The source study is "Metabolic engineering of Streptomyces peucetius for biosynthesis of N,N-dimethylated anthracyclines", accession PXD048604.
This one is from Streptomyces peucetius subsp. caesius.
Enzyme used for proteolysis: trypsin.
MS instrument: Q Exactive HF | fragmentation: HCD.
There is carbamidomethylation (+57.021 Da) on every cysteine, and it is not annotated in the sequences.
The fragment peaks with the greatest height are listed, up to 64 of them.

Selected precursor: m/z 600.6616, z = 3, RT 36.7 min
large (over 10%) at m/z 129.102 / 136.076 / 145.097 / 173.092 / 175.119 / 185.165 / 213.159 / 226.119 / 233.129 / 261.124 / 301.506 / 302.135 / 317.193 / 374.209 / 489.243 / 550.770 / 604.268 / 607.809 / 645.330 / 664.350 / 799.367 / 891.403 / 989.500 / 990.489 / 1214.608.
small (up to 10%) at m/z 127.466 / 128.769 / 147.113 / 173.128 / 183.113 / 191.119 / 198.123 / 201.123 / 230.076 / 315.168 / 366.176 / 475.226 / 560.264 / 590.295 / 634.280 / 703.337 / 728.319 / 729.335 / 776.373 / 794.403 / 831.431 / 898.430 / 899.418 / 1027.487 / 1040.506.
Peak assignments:
immonium Y: 136.076
y1: 175.119
a2: 185.165
internal PQ-CO: 198.123
b2: 213.159
internal PQ: 226.119
internal PY-CO: 233.129
internal PY: 261.124
internal PYI: 374.209
y4: 475.226
y10-NH3 2+: 550.770
y5: 604.268
y11 2+: 607.809
y12 2+: 664.350
y6: 703.337
y14 2+: 794.403
y7: 831.431
y9: 989.500
y11: 1214.608
Leading candidate: IVPYIPQGTKVEQGDR (0.99)
PTMs: none
Chemical formula: C80H130N22O25
Theoretical neutral mass: 1798.9577 Da
Precursor error: +2.9 ppm
Matched intensity: 64%
Bond coverage: 9 of 15
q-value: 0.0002
From protein: Phosphatidylserine decarboxylase proenzyme (psd, A0ABY6II08)
Location: 165-180
Organism: Streptomyces peucetius
Measured neutral mass: 1798.963 Da
Probably co-isolated: IVVNMGVGDAAR/2 at m/z 601.32, with y3 317.193, y5 489.243, y7 645.330, y8 776.373